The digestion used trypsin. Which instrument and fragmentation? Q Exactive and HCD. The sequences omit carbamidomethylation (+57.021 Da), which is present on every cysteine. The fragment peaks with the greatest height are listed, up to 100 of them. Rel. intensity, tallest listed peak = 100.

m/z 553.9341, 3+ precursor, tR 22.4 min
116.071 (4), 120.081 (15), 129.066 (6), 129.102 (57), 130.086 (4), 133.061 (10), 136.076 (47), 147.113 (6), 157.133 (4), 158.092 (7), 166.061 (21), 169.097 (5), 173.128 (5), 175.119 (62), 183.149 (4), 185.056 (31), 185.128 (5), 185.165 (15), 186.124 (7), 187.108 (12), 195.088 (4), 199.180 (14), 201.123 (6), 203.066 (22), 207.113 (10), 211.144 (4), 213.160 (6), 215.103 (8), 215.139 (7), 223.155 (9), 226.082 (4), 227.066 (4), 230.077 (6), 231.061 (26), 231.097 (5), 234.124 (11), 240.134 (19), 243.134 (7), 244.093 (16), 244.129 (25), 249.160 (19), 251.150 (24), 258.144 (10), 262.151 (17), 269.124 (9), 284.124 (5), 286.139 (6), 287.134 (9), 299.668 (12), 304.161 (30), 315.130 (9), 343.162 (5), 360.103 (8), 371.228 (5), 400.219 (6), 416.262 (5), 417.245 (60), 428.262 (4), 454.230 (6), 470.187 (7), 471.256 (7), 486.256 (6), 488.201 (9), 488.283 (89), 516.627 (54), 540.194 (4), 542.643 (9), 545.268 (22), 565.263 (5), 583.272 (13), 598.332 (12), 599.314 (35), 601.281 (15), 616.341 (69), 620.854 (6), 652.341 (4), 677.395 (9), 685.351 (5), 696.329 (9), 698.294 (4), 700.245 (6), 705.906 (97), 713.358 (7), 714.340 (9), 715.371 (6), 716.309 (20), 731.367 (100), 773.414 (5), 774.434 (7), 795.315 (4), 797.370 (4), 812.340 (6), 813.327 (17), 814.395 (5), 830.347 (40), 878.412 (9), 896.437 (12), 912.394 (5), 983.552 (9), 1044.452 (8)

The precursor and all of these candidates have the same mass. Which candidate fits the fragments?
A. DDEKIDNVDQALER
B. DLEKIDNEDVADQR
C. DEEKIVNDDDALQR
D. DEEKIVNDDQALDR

A = DDEKIDNVDQALER.

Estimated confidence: 99%
Peak labels: 175.12 y1, 304.16 y2, 417.25 y3, 488.28 y4, 616.34 y5, 731.37 y6, 715.37 y12(2+), 231.06 b2, 360.10 b3, 488.20 b4, 601.28 b5, 716.31 b6, 830.35 b7, 1044.45 b9, 158.09 y1-17, 287.13 y2-17, 400.22 y3-17, 471.26 y4-17, 598.33 y5-18, 599.31 y5-17, 299.67 y5-18(2+), 713.36 y6-18, 714.34 y6-17, 470.19 b4-18, 583.27 b5-18, 698.29 b6-18, 812.34 b7-18, 813.33 b7-17, 912.39 b8-17, 203.07 a2, 157.13 int. AL-28, 185.13 int. AL, 187.11 int. VD-28, 215.10 int. VD, 215.14 int. LE-28, 230.08 int. DN, 240.13 int. EK-18, 243.13 int. LE, 244.09 int. DQ, 258.14 int. EK, 315.13 int. DQA, 343.16 int. IDN, 371.23 int. EKI, 486.26 int. DEKI